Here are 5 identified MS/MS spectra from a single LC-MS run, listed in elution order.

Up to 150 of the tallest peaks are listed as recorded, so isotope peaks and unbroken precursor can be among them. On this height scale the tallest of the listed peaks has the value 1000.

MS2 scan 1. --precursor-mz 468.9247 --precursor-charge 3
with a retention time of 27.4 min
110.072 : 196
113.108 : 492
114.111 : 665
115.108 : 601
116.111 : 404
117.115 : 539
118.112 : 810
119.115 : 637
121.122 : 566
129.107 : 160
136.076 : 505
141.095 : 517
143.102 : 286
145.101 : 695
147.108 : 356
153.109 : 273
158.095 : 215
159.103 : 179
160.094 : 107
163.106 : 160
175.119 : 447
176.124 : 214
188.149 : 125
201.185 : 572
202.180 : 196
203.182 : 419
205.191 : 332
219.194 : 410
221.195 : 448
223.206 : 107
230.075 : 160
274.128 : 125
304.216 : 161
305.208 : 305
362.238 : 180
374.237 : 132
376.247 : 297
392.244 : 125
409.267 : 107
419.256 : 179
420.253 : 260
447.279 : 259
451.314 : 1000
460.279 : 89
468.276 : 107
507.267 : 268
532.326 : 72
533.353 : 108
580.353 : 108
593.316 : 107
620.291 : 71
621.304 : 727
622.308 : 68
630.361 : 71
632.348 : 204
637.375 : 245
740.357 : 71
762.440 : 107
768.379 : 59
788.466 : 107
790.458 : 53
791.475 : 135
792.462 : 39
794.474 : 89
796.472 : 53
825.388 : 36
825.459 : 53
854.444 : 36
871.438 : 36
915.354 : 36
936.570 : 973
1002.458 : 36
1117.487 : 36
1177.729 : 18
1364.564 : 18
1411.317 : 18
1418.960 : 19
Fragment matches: 451.314 -> y1; 580.353 -> y2; 637.375 -> y3; 392.244 -> b1; 507.267 -> b2; 621.304 -> b3; 768.379 -> b4; 825.388 -> b5; 593.316 -> a3; 305.208 -> tag ion; 113.108 -> tag reporter; 114.111 -> tag reporter; 115.108 -> tag reporter; 116.111 -> tag reporter; 117.115 -> tag reporter; 118.112 -> tag reporter; 119.115 -> tag reporter; 121.122 -> tag reporter; 622.308 -> b3 M+1
Potential peptides:
1) [iTRAQ8plex]-SDNFGEK[iTRAQ8plex] 99%
Mods: an iTRAQ 8-plex tag on the N-terminus and an iTRAQ 8-plex tag on K7
Elemental formula: C47[13C]14H97N15[15N]2O20
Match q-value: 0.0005
Protein match: Calretinin (CALB2, P22676)

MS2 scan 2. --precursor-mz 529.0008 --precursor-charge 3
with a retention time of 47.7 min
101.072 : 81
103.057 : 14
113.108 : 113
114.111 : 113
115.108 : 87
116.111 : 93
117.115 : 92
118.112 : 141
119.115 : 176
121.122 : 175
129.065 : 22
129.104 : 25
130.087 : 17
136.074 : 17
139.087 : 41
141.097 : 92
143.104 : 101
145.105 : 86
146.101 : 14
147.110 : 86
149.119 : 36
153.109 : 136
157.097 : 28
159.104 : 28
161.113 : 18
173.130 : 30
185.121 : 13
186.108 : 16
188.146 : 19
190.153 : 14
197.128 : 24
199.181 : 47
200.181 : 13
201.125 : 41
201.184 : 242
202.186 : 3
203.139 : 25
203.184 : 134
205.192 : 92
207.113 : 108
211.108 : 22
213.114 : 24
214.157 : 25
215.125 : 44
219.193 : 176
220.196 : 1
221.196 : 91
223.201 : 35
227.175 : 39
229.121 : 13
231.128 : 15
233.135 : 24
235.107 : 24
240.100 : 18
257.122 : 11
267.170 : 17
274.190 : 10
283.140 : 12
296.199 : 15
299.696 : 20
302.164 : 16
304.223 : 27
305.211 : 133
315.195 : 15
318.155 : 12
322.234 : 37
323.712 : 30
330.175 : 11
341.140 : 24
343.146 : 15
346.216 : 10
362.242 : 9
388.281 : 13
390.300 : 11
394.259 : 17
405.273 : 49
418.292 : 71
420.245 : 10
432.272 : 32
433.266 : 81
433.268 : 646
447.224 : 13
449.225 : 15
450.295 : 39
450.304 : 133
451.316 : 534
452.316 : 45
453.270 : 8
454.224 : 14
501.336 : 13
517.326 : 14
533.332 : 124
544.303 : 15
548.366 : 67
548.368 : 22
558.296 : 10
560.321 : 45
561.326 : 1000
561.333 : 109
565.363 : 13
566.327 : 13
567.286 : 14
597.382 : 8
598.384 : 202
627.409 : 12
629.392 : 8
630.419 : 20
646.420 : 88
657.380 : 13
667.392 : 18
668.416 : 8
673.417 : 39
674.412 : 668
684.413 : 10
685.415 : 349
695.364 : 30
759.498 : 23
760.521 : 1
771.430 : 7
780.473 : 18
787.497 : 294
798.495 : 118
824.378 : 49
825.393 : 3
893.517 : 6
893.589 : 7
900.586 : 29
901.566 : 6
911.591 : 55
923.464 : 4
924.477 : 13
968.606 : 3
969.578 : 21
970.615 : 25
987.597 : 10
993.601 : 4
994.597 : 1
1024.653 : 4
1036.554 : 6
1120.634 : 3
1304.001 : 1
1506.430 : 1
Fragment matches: 451.316 -> y1; 598.384 -> y2; 299.696 -> y2(2+); 685.415 -> y3; 798.495 -> y4; 911.591 -> y5; 1024.653 -> y6; 433.268 -> b1; 561.333 -> b2; 674.412 -> b3; 787.497 -> b4; 900.586 -> b5; 987.597 -> b6; 544.303 -> b2-17; 657.380 -> b3-17; 405.273 -> a1; 533.332 -> a2; 646.420 -> a3; 759.498 -> a4; 173.130 -> internal LS-28; 199.181 -> internal IL-28; 201.125 -> internal LS; 207.113 -> internal SF-28; 227.175 -> internal IL; 235.107 -> internal SF; 305.211 -> tag ion; 113.108 -> tag reporter; 114.111 -> tag reporter; 115.108 -> tag reporter; 116.111 -> tag reporter; 117.115 -> tag reporter; 118.112 -> tag reporter; 119.115 -> tag reporter; 121.122 -> tag reporter; 452.316 -> y1 M+1
Potential peptides:
1) [iTRAQ8plex]-QQILLSFK[iTRAQ8plex] 99%
Mods: an iTRAQ 8-plex tag on the N-terminus and an iTRAQ 8-plex tag on K8
Elemental formula: C60[13C]14H125N17[15N]2O18
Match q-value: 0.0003
Protein match: Annexin A11 (ANXA11, P50995)

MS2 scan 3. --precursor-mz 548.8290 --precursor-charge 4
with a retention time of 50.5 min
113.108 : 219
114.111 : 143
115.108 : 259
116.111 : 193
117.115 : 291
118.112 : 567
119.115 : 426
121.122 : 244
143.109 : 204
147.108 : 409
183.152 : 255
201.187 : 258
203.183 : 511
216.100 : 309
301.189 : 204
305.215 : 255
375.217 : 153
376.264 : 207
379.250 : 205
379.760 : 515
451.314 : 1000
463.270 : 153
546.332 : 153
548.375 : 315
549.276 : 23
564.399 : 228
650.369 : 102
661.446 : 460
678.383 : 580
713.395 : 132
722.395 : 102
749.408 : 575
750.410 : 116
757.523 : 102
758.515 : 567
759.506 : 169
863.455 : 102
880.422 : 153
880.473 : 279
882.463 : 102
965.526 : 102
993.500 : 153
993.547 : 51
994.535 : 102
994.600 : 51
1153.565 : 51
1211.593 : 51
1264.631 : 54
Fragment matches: 451.314 -> y1; 564.399 -> y2; 661.446 -> y3; 758.515 -> y4; 379.760 -> y4(2+); 678.383 -> b4; 749.408 -> b5; 993.547 -> b7; 216.100 -> internal TN; 305.215 -> tag ion; 113.108 -> tag reporter; 114.111 -> tag reporter; 115.108 -> tag reporter; 116.111 -> tag reporter; 117.115 -> tag reporter; 118.112 -> tag reporter; 119.115 -> tag reporter; 121.122 -> tag reporter; 750.410 -> b5 M+1
Potential peptides:
1) [iTRAQ8plex]-ASTNAMLISAGLPPLK[iTRAQ8plex] 90%
Mods: an iTRAQ 8-plex tag on the N-terminus and an iTRAQ 8-plex tag on K16
Elemental formula: C84[13C]14H170N24[15N]2O27S
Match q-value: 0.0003
Protein match: ATP-dependent RNA helicase DHX15 (DHX15, O43143)

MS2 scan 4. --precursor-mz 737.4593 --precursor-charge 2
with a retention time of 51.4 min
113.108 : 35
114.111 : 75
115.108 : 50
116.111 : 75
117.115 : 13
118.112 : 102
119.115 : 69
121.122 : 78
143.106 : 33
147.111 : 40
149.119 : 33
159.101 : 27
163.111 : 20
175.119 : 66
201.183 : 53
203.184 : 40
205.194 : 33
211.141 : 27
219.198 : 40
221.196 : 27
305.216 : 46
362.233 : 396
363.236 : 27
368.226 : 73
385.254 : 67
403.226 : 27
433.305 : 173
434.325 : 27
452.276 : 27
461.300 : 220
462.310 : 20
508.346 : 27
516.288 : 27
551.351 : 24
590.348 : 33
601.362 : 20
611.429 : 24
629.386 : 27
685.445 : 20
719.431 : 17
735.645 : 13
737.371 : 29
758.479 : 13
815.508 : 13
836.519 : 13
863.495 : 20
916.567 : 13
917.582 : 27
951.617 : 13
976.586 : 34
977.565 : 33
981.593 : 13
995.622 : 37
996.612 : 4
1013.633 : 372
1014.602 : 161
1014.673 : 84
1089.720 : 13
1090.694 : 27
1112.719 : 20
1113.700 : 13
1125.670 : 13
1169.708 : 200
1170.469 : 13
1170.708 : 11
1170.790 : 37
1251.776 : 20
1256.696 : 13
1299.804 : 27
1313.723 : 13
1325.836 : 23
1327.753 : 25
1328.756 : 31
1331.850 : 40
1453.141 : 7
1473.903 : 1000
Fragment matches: 175.119 -> y1; 385.254 -> y3; 611.429 -> y5; 758.479 -> y6; 815.508 -> y7; 916.567 -> y8; 1013.633 -> y9; 362.233 -> b1; 461.300 -> b2; 863.495 -> b6; 976.586 -> b7; 1299.804 -> b10; 368.226 -> y3-17; 995.622 -> y9-18; 433.305 -> a2; 1473.903 -> precursor; 113.108 -> tag reporter; 114.111 -> tag reporter; 115.108 -> tag reporter; 116.111 -> tag reporter; 117.115 -> tag reporter; 118.112 -> tag reporter; 119.115 -> tag reporter; 121.122 -> tag reporter; 363.236 -> b1 M+1
Potential peptides:
1) [iTRAQ8plex]-GVPTGFILPIR 99%
Mods: an iTRAQ 8-plex tag on the N-terminus
Elemental formula: C63[13C]7H116N17[15N]O16
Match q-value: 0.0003
Protein match: C-1-tetrahydrofolate synthase, cytoplasmic (MTHFD1, P11586)

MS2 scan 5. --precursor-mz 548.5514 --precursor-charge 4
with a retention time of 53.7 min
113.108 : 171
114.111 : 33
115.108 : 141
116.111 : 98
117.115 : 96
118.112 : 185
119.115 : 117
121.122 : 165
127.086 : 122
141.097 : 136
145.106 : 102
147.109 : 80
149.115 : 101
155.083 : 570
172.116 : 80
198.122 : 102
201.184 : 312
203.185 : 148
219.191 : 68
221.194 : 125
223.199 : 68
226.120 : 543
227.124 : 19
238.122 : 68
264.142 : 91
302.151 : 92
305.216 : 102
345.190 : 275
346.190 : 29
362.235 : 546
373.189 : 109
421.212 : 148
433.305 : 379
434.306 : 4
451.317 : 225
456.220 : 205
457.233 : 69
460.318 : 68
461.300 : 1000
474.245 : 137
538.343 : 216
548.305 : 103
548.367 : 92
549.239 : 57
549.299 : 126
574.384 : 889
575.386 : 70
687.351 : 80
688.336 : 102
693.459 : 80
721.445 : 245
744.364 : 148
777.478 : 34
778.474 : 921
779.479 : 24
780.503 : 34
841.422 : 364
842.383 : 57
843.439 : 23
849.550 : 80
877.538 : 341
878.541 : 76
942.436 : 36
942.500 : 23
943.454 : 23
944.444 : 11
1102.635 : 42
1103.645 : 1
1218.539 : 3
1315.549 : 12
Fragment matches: 451.317 -> y1; 538.343 -> y2; 687.351 -> y3; 744.364 -> y4; 841.422 -> y5; 421.212 -> y5(2+); 362.235 -> b1; 461.300 -> b2; 574.384 -> b3; 721.445 -> b4; 778.474 -> b5; 877.538 -> b6; 1102.635 -> b9; 433.305 -> a2; 693.459 -> a4; 849.550 -> a6; 113.108 -> tag reporter; 114.111 -> tag reporter; 115.108 -> tag reporter; 116.111 -> tag reporter; 117.115 -> tag reporter; 118.112 -> tag reporter; 119.115 -> tag reporter; 121.122 -> tag reporter; 434.306 -> a2 M+1; 575.386 -> b3 M+1; 779.479 -> b5 M+1; 878.541 -> b6 M+1; 1103.645 -> b9 M+1
Potential peptides:
1) [iTRAQ8plex]-GVLFGVPGAFTPGC[Methylthio]SK[iTRAQ8plex] 99%
Mods: an iTRAQ 8-plex tag on the N-terminus, methylthio (MMTS) blocking on C14 and an iTRAQ 8-plex tag on K16
Elemental formula: C86[13C]14H159N23[15N]2O25S2
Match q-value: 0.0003
Protein match: Peroxiredoxin-5, mitochondrial (PRDX5, P30044)

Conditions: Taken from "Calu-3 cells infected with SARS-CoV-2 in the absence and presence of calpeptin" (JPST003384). The sample material stems from Homo sapiens. The study examines how the proteome of the human lung adenocarcinoma cell line Calu-3 changes on SARS-CoV-2 infection. Infection was done with and without calpeptin, a cysteine protease inhibitor that acts on the viral protease Mpro and on host cathepsin L and calpain. Each sample was fractionated, apparently by cation exchange, and the fractions were analysed by LC-MS/MS. Experimental condition: strain: Calu-3; material: cells. For digestion, trypsin was used. The mass spectrometer used for acquisition was TripleTOF 5600.